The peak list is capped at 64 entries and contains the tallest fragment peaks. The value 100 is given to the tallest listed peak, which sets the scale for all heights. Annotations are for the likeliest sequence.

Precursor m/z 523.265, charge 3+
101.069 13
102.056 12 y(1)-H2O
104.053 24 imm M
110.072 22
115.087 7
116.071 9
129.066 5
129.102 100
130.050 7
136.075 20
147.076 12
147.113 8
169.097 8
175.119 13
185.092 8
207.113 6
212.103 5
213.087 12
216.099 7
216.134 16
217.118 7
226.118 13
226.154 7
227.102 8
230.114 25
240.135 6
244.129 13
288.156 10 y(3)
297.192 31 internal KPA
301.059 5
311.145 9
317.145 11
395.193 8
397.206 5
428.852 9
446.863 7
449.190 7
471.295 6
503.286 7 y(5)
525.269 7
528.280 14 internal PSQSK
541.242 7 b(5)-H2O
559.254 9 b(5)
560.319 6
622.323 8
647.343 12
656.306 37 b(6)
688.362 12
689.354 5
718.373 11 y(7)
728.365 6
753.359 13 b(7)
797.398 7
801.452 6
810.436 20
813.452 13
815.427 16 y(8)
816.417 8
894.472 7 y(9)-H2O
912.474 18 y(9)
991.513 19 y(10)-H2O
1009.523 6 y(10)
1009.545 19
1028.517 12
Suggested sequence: MSKPDPPPSQSKPAT
Probability correct: 0.99
Runners-up: -
Calculated mass: 1566.7712 Da
Bond coverage: 6 of 14
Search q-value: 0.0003
Protein: Tight junction protein 1 (Tjp1, P39447)
Position in protein: 1468-1482
Order taken from the database: M1-D5, S9-Q10, S11-K12, P13-T15

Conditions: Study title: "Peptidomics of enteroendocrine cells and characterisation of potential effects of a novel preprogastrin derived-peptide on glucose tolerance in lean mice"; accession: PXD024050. The sample was taken from Mus musculus. Was there a digestion step? No, the peptides were measured without protease treatment. Data were collected on Q Exactive.